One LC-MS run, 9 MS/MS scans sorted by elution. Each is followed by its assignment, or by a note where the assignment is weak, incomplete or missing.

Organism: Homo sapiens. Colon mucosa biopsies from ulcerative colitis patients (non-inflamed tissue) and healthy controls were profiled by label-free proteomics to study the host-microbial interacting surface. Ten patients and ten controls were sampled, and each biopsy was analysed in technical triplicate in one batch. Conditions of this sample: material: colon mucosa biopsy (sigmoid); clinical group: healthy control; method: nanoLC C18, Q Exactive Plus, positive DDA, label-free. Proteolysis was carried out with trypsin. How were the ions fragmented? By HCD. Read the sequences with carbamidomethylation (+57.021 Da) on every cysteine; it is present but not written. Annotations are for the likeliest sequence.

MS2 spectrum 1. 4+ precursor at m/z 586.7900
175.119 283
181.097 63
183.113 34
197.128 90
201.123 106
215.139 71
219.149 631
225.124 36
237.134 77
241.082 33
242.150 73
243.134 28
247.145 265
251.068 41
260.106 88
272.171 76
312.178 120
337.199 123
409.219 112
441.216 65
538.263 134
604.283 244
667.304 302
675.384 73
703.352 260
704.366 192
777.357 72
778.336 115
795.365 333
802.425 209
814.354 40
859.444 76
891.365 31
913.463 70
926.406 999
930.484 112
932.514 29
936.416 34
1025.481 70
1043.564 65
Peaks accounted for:
175.119,y1 +R
312.178,y2 +H
441.216,y3 +E
604.283,y4 +Y
703.352,y5 +V
802.425,y6 +V
930.484,y7 +Q
1043.564,y8 +L
814.354,b6
Likeliest peptide: YQQHQESLSAQ[Deamidated]LQVVYEHR, probability 45% / YQQHQESLSAQLQVVYEHR at M+1, probability 20% / YQ[Deamidated]QHQESLSAQLQVVYEHR, probability 10% / YQQHQ[Deamidated]ESLSAQLQVVYEHR, probability 10%

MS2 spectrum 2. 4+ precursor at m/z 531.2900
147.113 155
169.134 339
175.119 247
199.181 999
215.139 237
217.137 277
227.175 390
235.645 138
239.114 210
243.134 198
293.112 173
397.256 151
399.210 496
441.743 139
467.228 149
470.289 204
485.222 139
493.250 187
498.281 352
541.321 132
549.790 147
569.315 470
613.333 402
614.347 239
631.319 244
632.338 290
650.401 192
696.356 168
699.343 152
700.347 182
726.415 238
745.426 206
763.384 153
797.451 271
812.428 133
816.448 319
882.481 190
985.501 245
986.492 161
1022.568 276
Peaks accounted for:
147.113,y1 +K
397.256,y3 +HL
613.333,y5 +SE
726.415,y6 +L
797.451,y7 +A
1022.568,y9 +PQ
227.175,b2 +LI
199.181,a2
467.228,int. LSEH
Likeliest peptide: LILEQMQKDPQALSEHLK at M+1, probability 80% / LILEQMQ[Deamidated]KDPQALSEHLK, probability 5%
Deamidation and a 13C precursor both add about 1 Da.

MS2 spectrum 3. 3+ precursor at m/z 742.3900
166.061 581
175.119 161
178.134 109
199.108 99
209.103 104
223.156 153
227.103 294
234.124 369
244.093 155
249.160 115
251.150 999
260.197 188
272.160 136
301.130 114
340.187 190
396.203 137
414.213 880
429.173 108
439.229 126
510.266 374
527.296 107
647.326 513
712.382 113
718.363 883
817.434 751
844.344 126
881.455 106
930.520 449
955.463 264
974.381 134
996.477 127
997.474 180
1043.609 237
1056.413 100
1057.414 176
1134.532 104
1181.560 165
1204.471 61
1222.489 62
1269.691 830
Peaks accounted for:
175.119,y1 +R
439.229,y3 +YT
510.266,y4 +A
647.326,y5 +H
718.363,y6 +A
817.434,y7 +V
930.520,y8 +L
1043.609,y9 +L
1269.691,y11 +PE
251.150,b2 +IH
414.213,b3 +Y
527.296,b4 +I
712.382,b6 +GQ
955.463,b8 +NE
1181.560,b10 +PE
396.203,b3-H2O
223.156,a2
199.108,int. EP-CO
209.103,int. AH
227.103,int. EP
244.093,int. NE
301.130,int. HY
340.187,int. PEL
429.173,int. GQNE
Likeliest peptide: IHYIGQNEPELLVAHAYTR at M+1, probability 90%
Calculated monoisotopic mass: 2223.1437 Da

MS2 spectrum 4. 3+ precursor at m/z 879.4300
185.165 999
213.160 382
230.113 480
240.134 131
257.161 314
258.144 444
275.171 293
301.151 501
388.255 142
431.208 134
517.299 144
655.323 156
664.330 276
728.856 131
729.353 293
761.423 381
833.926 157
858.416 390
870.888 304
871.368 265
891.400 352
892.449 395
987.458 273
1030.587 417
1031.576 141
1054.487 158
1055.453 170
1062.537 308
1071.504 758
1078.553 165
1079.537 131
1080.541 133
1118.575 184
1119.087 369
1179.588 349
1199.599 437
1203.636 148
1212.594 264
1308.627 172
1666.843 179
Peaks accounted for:
275.171,y2 +QK
388.255,y3 +L
517.299,y4 +E
761.423,y6 +LM
1078.553,y8 +WM
1179.588,y9 +T
1308.627,y10 +E
213.160,b2 +VI
1071.504,b9
1199.599,b10 +K
664.330,b11^2+ +Q
728.856,b12^2+ +E
257.161,y2-H2O
258.144,y2-NH3
1054.487,b9-NH3
655.323,b11-H2O^2+
185.165,a2
431.208,int. WML
729.353,b12^2+ 13C
Likeliest peptide: VIETNRENDKQETWMLMELQK at M+1, probability 75% / VIETNRENDKQ[Deamidated]ETWMLMELQK, probability 15%

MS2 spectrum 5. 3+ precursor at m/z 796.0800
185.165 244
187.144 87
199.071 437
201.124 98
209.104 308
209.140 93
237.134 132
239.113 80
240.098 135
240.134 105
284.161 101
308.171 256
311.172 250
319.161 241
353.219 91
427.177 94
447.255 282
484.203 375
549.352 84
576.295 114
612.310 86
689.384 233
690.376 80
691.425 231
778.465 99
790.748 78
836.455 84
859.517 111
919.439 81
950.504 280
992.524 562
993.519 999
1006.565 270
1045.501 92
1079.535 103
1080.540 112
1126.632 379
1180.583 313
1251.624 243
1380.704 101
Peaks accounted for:
319.161,y3 +GDK
447.255,y4 +K
576.295,y5 +E
689.384,y6 +L
836.455,y7 +F
950.504,y8 +N
1079.535,y9 +E
1180.583,y10 +T
1251.624,y11 +A
919.439,y17^2+
549.352,b5
691.425,b7 +AA
778.465,b8 +S
1006.565,b10 +VE
859.517,b9-H2O
308.171,int. AHV
1080.540,y9 13C
Likeliest peptide: KAHVLAASVEQ[Deamidated]ATENFLEKGDK, probability 95%
Calculated monoisotopic mass: 2385.2176 Da

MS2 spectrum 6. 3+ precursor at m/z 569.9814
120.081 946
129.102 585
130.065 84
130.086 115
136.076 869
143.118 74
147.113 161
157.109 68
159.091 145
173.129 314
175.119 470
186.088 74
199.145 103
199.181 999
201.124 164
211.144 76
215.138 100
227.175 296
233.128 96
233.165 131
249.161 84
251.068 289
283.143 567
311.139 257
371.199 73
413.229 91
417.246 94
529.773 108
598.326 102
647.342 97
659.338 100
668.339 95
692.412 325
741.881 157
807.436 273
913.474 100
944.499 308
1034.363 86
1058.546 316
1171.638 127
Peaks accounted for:
175.119,y1 +R
417.246,y3 +LE
692.412,y5 +FK
807.436,y6 +D
944.499,y7 +H
1058.546,y8 +N
529.773,y8^2+
1171.638,y9 +I
227.175,b2 +LI
157.109,y1-H2O
659.338,y10-NH3^2+
199.181,a2
283.143,int. FY-CO
311.139,int. FY
120.081,immonium F
136.076,immonium Y
Likeliest peptide: LIFYINHDFKLER, probability 99%
Calculated monoisotopic mass: 1706.9144 Da

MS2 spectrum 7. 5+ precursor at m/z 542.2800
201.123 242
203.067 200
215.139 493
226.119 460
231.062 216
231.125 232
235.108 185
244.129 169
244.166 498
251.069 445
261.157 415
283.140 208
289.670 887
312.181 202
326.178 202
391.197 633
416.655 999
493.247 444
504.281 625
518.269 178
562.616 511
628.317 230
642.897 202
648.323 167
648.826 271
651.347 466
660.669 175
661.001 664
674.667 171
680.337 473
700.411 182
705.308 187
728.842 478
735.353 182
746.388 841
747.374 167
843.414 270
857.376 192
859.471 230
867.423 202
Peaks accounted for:
261.157,y2 +NK
867.423,y7
648.323,y10^2+ +HYK
843.414,y13^2+ +FDK
562.616,y13^3+
391.197,b3 +FKD
504.281,b4 +I
651.347,b5 +F
326.178,b5^2+
244.129,y2-NH3
648.826,y10^2+ 13C
Likeliest peptide: FKDIFQEIFDKHYKTDFDKNK at M+1, probability 90%
Calculated monoisotopic mass: 2705.3490 Da

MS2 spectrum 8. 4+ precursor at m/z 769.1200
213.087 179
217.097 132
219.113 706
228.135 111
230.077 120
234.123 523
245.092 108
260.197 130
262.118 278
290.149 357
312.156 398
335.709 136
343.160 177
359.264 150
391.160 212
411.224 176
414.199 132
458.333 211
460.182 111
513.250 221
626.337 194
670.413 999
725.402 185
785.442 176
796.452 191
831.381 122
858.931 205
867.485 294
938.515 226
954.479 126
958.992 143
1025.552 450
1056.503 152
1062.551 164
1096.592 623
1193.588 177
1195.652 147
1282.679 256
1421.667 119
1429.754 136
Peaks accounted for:
260.197,y2 +LK
359.264,y3 +V
458.333,y4 +V
670.413,y6 +PD
335.709,y6^2+
785.442,y7 +D
1062.551,y9 +NY
1193.588,y10 +M
219.113,b2 +AF
290.149,b3 +A
312.156,int. PDV
411.224,int. PDVV
Likeliest peptide: AFALN[Deamidated]DLDDYEKHFTVMNYDPDVVLK, probability 75% / AFALNDLDDYEKHFTVMNYDPDVVLK at M+1, probability 15%
Deamidation and a 13C precursor both add about 1 Da.

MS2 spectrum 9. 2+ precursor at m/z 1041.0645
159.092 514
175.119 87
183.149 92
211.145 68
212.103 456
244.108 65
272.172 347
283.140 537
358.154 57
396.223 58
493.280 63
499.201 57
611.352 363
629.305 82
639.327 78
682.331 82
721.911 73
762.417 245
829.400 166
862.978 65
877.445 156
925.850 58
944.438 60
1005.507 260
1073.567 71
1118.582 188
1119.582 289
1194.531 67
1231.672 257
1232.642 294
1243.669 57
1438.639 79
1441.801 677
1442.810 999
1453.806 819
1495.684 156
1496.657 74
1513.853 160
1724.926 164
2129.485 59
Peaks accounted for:
175.119,y1 +R
272.172,y2 +P
762.417,y6
877.445,y7 +D
1005.507,y8 +Q
1118.582,y9 +I
1231.672,y10 +L
1441.801,y12 +PI
639.327,b6
283.140,int. PNA
396.223,int. NAPI
493.280,int. PNAPI
159.092,immonium W
1119.582,y9 13C
1442.810,y12 13C
Likeliest peptide: IGWPNAPILIQDFETLPR at M+1, probability 50% / IGWPNAPILIQ[Deamidated]DFETLPR, probability 20% / IGWPN[Deamidated]APILIQDFETLPR, probability 15%